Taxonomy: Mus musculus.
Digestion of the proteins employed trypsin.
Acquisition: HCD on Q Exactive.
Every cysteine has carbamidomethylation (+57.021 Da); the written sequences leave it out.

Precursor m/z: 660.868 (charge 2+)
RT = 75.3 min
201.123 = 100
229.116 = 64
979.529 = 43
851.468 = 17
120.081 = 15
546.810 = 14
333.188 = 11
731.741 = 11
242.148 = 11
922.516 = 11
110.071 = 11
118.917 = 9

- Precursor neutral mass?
  Taking the proton mass 1.00728 off the m/z and then multiplying by 2 gives 1319.721 Da.

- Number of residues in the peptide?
  The peptide is 10 residues long.

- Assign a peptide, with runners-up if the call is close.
  DLLGALK[GG]YWK
Confidence: 90%
Could also be: DLLGALKYWK[GG] [5%]
Positional isomers that this scan does not fully resolve.

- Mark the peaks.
  201.12 -> a2, 229.12 -> b2, 242.15 -> int(LGA), 333.19 -> y2, 546.81 -> y8^2, 851.47 -> y5, 922.52 -> y6, 979.53 -> y7

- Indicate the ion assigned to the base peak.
  The ion a2 accounts for m/z 201.123: the first 2 residues (DL), charge 1+, minus CO.

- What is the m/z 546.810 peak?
  The annotation at m/z 546.810 is y8^2, which stands for the last 8 residues (LGALKYWK), charge 2+.

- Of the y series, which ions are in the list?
  y2, y5, y6, y7 and y8.

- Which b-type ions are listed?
  b2.